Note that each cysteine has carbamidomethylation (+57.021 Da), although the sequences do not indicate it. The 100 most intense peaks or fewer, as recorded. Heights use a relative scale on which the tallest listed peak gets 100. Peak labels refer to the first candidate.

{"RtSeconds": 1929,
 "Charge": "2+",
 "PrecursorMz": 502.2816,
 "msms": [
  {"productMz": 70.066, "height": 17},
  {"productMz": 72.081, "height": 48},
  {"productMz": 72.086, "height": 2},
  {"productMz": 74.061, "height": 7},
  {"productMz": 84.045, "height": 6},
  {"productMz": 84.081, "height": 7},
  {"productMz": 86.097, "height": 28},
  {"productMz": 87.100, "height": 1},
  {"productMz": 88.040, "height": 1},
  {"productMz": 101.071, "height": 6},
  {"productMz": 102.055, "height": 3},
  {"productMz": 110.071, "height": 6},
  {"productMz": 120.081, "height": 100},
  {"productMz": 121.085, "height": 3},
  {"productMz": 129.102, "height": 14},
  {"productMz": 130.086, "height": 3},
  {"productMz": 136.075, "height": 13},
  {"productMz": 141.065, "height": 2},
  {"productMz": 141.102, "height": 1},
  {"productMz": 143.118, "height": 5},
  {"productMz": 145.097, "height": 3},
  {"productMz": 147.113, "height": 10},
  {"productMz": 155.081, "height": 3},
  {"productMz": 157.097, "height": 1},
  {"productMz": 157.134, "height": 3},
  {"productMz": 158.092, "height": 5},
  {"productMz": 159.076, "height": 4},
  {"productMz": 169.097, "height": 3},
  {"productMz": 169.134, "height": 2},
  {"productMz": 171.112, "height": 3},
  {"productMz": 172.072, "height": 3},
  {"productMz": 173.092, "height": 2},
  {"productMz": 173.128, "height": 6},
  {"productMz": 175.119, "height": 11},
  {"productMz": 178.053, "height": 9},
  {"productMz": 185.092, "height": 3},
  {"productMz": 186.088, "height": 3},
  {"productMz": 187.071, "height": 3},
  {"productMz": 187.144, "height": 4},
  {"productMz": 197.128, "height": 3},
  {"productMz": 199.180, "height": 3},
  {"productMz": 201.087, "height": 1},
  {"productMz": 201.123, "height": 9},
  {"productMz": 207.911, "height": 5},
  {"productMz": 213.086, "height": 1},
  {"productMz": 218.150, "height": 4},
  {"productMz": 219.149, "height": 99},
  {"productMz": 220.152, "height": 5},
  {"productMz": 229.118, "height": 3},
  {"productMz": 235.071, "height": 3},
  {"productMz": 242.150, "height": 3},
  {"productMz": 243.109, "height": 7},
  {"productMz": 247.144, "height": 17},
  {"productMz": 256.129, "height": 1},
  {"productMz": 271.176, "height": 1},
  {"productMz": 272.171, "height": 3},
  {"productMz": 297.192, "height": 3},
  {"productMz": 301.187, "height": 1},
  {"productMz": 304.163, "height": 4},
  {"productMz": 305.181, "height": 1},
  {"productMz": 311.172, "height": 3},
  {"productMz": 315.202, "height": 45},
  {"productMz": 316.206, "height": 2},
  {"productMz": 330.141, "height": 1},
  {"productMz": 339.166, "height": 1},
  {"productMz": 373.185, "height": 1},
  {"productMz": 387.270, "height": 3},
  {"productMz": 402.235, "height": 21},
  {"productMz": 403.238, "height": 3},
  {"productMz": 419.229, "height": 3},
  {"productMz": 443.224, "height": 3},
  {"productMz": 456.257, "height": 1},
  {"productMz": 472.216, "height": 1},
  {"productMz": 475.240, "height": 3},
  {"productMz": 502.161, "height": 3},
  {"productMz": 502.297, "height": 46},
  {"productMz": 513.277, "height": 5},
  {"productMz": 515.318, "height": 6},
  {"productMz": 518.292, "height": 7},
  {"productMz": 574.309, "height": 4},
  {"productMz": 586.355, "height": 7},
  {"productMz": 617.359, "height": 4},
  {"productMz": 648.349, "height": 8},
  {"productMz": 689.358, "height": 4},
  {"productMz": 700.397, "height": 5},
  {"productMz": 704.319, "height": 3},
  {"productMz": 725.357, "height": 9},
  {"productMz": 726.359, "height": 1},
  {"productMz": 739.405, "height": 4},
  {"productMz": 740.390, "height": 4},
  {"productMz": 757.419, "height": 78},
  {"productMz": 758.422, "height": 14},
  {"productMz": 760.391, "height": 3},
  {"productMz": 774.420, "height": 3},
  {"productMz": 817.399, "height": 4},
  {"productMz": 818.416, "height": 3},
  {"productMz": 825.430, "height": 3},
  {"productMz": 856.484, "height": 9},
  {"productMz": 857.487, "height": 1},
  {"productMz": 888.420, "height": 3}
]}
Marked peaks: 147.113 [y_1], 218.150 [y_2], 315.202 [y_3], 402.235 [y_4], 515.318 [y_5], 586.355 [y_6], 700.397 [y_7], 757.419 [y_8], 856.484 [y_9], 247.144 [b_2], 304.163 [b_3], 689.358 [b_7], 129.102 [y_1-H2O], 130.086 [y_1-NH3], 201.123 [y_2-NH3], 297.192 [y_3-H2O], 739.405 [y_8-H2O], 740.390 [y_8-NH3], 472.216 [b_5-NH3], 219.149 [a_2], 141.102 [internal PA-CO], 157.097 [internal VG], 158.092 [internal NA-CO], 169.097 [internal PA], 172.072 [internal GN], 185.092 [internal SP], 186.088 [internal NA], 243.109 [internal GNA], 256.129 [internal SPA], 70.066 [immonium P], 72.081 [immonium V], 84.081 [immonium K-NH3], 86.097 [immonium L/I], 120.081 [immonium F], 87.100 [immonium L/I isotope], 121.085 [immonium F isotope], 220.152 [a_2 isotope], 316.206 [y_3 isotope], 403.238 [y_4 isotope], 758.422 [y_8 isotope], 857.487 [y_9 isotope]
Putative IDs: {"FVGNALSPAK": "99%"}
Modified residues: none
Precursor mass error: -1.2 ppm
Share of listed intensity explained: 70%
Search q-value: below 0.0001
Protein: Transcription termination/antitermination protein NusA (nusA, A0A9R0P2C2)
Location: 263-272
Taxon: Amycolatopsis mediterranei
Stretches of unproven order: none

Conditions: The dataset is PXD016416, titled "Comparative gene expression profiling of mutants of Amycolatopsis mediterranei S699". Source species: Amycolatopsis mediterranei S699. Cleaved with trypsin. Note that the instrument was Q Exactive.